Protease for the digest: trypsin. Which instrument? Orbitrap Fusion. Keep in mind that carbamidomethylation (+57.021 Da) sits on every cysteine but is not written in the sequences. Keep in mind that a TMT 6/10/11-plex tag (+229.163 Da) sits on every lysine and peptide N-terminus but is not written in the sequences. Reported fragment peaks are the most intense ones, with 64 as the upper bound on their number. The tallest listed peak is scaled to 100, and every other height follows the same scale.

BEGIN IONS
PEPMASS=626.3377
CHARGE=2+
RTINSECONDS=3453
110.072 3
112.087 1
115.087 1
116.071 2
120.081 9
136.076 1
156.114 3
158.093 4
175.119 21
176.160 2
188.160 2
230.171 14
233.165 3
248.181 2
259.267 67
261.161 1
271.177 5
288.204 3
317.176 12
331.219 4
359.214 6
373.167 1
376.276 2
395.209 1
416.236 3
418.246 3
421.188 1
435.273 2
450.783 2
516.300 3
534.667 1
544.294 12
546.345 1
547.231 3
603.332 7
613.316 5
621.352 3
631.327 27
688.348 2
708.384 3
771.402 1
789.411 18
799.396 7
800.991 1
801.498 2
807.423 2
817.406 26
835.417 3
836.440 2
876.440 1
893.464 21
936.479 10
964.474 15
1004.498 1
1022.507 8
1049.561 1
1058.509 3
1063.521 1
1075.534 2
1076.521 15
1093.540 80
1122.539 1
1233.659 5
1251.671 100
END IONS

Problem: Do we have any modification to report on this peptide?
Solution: No.

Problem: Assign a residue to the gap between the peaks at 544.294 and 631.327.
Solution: The observed gap, 87.033, agrees with the residue mass of serine (S), 87.032.

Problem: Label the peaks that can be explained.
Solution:
* 175.119 = y1
* 288.204 = y2
* 435.273 = y3
* 621.352 = y4
* 708.384 = y5
* 836.440 = y6
* 893.464 = y7
* 359.214 = b1
* 416.236 = b2
* 544.294 = b3
* 631.327 = b4
* 817.406 = b5
* 964.474 = b6
* 158.093 = y1-17
* 271.177 = y2-17
* 418.246 = y3-17
* 876.440 = y7-17
* 613.316 = b4-18
* 799.396 = b5-18
* 331.219 = a1
* 516.300 = a3
* 603.332 = a4
* 789.411 = a5
* 936.479 = a6
* 1251.671 = precursor
* 421.188 = internal SWF
* 112.087 = R-17 immonium
* 120.081 = F immonium
* 230.171 = intact tag

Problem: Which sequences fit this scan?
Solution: EGQSWFLR (prob. 99%)